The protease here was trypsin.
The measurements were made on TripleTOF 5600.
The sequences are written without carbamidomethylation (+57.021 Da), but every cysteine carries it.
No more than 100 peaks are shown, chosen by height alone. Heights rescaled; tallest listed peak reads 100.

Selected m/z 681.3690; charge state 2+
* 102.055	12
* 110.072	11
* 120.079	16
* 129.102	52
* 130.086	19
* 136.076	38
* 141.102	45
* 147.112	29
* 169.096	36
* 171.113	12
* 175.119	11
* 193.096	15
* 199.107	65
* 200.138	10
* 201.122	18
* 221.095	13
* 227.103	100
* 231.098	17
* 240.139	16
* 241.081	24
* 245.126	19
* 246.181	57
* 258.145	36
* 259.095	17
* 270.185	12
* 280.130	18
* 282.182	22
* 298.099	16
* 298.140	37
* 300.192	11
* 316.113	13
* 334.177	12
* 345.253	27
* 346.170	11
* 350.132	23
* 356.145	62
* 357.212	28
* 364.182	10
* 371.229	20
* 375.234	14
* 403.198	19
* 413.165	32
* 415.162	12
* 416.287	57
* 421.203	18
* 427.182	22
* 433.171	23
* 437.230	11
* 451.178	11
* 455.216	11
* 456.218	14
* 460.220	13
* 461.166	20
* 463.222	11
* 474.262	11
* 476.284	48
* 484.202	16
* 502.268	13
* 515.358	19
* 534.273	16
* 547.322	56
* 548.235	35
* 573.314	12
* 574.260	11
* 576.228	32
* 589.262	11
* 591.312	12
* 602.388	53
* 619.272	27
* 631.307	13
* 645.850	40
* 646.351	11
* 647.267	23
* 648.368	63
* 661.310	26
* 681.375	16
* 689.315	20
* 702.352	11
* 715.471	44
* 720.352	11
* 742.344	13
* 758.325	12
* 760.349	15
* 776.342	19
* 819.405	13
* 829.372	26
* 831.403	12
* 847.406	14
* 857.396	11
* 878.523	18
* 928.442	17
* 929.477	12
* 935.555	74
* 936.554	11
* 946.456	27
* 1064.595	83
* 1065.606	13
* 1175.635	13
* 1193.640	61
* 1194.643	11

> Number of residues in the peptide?
The peptide is 13 residues long.

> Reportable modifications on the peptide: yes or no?
No, none to report.

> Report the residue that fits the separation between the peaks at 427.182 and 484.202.
The spacing of 57.020 matches glycine (G), whose residue mass is 57.021.

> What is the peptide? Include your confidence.
APEEGYLSVAVVK
Probability correct: 99%
Other candidates: none found

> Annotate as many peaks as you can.
102.06: imm E, 129.10: y1-18, 130.09: y1-17, 136.08: imm Y, 141.10: a2, 147.11: y1, 169.10: b2, 246.18: y2, 258.15: SVA internal, 280.13: b3-18, 282.18: LSV-18 internal, 298.14: b3, 300.19: LSV internal, 316.11: EEG internal, 334.18: GYL internal, 345.25: y3, 350.13: EGY internal, 356.15: PEE internal, 357.21: SVAV internal, 371.23: LSVA internal, 413.17: PEEG internal, 416.29: y4, 427.18: b4, 484.20: b5, 515.36: y5, 576.23: PEEGY internal, 602.39: y6, 619.27: a6, 645.85: y12^2, 646.35: y12^2 isotope, 647.27: b6, 689.32: PEEGYL internal, 715.47: y7, 742.34: b7-18, 760.35: b7, 829.37: b8-18, 878.52: y8, 928.44: b9-18, 935.56: y9, 936.55: y9 isotope, 946.46: b9, 1064.60: y10, 1065.61: y10 isotope, 1175.64: y11-18, 1193.64: y11, 1194.64: y11 isotope

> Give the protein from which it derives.
Serotransferrin (TF, P19134), residues 439 to 451 (shared; other genes: 1).

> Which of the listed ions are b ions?
b2, b3, b4, b5, b6, b7 and b9.